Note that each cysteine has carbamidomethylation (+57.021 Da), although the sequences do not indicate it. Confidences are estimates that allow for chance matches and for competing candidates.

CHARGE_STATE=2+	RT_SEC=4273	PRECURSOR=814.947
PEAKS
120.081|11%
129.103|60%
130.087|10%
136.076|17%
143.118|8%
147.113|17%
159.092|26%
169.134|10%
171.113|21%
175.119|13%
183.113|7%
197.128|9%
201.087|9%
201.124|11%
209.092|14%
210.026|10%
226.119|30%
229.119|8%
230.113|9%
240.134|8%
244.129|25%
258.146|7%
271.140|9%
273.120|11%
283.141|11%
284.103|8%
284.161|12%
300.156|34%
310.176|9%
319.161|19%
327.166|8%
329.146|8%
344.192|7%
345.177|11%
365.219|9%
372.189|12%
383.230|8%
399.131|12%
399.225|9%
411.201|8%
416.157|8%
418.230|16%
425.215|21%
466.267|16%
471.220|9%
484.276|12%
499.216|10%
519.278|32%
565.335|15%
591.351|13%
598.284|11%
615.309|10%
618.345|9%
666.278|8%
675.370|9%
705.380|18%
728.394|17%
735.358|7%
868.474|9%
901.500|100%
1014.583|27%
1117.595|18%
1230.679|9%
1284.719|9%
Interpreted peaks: 147.113: y(1) | 519.278: y(4) | 618.345: y(5) | 675.370: y(6) | 171.113: b(2) | 300.156: b(3) | 399.225: b(4) | 129.103: y(1)-H2O | 130.087: y(1)-NH3 | 244.129: y(2)-H2O | 565.335: b(6)-H2O | 143.118: a(2)
Call: VAEVIAEQ[+0.9840]LGVEKDK
Match probability: 95%
Modifications: deamidation on Q8
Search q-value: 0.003
Observed mass: 1627.879 Da
Order not shown by the fragments: V1-A2, I5-L9, E12-D14

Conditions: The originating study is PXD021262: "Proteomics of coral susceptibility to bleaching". Experimental condition: organism: Montipora capitata; material: coral tissue and skeletal matrix. Digestion was done with trypsin. Acquired on Q Exactive with HCD.